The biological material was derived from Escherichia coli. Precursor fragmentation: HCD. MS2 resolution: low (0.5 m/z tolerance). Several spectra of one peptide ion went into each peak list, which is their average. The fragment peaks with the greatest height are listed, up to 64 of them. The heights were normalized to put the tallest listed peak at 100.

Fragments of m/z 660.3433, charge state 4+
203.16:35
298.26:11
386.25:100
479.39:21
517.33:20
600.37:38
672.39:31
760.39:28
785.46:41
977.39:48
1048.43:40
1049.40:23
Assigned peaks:
203.16: a2
386.25: y4
517.33: y5
672.39: b6
760.39: y7
785.46: b7
977.39: y9
1048.43: y10
1049.40: y10+i
Candidate: MVAELQLPINVIGVLAGC(+57.02)ENMPGGR (0.90)
Modifications: carbamidomethylation on C18; Chemical formula: C113H192N32O34S3; Share of listed intensity explained: 84%; Protein match: Cytosol aminopeptidase (pepA, P68767); Position in protein: 306-330